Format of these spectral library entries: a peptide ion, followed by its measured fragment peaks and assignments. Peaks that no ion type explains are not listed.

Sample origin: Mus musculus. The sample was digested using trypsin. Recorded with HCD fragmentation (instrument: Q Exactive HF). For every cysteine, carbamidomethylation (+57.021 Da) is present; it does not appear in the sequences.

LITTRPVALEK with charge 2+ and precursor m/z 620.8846
102.056=20.8 = imm E;
129.103=100.0 = y1-H2O;
130.087=51.9 = y1-NH3;
147.113=76.1 = y1;
199.181=91.8 = a2;
227.175=23.4 = b2;
258.145=30.2 = y2-H2O;
276.156=18.1 = y2;
474.303=7.6 = b9-H2O 2+;
564.343=7.4 = y10 2+;
612.382=15.6 = parent-NH3 2+;
824.535=13.9 = a8;
852.539=32.5 = b8;
965.611=24.4 = b9;
1014.600=47.4 = y9;
1094.653=23.6 = b10;
1127.683=9.9 = y10
Match confidence: confident

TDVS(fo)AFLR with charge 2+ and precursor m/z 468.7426
112.087=3.2 = imm R-NH3;
120.081=47.9 = imm F;
158.092=14.2 = y1-NH3;
175.119=66.7 = y1;
187.107=32.2 = int. DV-CO;
189.087=85.4 = a2;
215.103=5.1 = int. DV;
217.082=100.0 = b2;
233.165=4.8 = int. FL-CO;
261.160=3.5 = int. FL;
271.176=28.2 = y2-NH3;
288.201=3.9 = y2;
316.129=11.4 = int. S(fo)AF-H2O;
334.139=6.1 = int. S(fo)AF;
418.245=4.8 = y3-NH3;
435.272=10.4 = y3;
506.306=23.8 = y4;
603.326=14.4 = y5-H2O;
621.334=69.9 = y5;
720.401=29.0 = y6;
835.428=20.2 = y7
Match confidence: probable

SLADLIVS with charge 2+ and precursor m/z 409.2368
106.050=69.1 = y1;
173.128=100.0 = a2;
183.112=8.7 = b2-H2O;
185.127=4.4 = int. LA;
185.164=5.5 = int. IV-CO;
187.070=5.8 = int. AD;
187.107=6.0 = y2-H2O;
199.179=10.5 = int. LI-CO;
201.122=72.2 = b2;
205.117=25.3 = y2;
213.158=2.4 = int. IV;
227.174=7.6 = int. LI;
229.117=12.8 = int. DL;
254.148=13.6 = b3-H2O;
272.159=21.9 = b3;
300.154=41.4 = int. LAD;
300.188=2.0 = y3-H2O;
342.200=2.3 = int. DLI;
369.175=41.2 = b4-H2O;
387.185=58.3 = b4;
413.236=6.4 = int. LADL;
472.273=13.0 = a5;
482.259=15.6 = b5-H2O;
500.268=19.9 = b5
Match confidence: confident